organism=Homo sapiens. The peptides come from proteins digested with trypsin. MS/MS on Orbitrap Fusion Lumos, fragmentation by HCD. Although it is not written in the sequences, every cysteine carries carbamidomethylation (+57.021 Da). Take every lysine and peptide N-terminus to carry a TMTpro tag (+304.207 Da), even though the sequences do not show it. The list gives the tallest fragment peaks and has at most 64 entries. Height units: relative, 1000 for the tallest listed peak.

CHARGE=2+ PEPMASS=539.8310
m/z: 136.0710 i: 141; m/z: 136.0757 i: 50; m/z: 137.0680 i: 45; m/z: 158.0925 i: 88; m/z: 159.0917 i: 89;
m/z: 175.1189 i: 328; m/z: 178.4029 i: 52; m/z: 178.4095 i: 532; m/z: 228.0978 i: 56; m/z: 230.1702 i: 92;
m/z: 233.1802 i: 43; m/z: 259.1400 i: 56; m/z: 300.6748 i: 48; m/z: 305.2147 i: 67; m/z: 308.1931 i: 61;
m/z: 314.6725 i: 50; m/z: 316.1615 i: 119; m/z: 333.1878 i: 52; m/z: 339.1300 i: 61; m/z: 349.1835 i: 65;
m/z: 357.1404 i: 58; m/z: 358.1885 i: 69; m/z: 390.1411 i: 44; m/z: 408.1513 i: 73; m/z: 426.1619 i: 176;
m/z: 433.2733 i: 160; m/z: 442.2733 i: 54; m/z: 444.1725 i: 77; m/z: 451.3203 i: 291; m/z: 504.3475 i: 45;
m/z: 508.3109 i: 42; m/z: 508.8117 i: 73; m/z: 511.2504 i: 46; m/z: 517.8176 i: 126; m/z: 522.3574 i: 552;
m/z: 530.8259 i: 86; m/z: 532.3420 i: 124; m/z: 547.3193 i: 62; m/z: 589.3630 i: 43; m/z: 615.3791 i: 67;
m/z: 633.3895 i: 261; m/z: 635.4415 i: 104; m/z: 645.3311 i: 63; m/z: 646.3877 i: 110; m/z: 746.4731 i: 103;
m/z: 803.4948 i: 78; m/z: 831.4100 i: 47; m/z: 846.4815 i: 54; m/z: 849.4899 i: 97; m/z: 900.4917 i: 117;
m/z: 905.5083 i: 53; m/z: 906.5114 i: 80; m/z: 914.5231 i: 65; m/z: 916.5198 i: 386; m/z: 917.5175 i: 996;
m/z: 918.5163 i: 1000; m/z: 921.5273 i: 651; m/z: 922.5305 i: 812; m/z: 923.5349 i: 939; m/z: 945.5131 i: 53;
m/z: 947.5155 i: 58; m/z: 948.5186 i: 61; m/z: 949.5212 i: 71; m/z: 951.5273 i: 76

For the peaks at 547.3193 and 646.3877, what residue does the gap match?
The residue mass of valine (V) is 99.0684, which matches the gap of 99.0684.

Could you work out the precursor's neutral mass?
Result 1077.647 Da; calc: (m/z − 1.00728) × 2.

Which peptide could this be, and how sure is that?
* QVTIGTR: 99%

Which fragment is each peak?
175.1189 is y1, 333.1878 is y3, 547.3193 is y5, 646.3877 is y6, 433.2733 is b1, 532.3420 is b2, 633.3895 is b3, 746.4731 is b4, 803.4948 is b5, 158.0925 is y1-NH3, 259.1400 is y2-NH3, 316.1615 is y3-NH3, 615.3791 is b3-H2O, 504.3475 is a2, 530.8259 is precursor-H2O++, 305.2147 is whole tag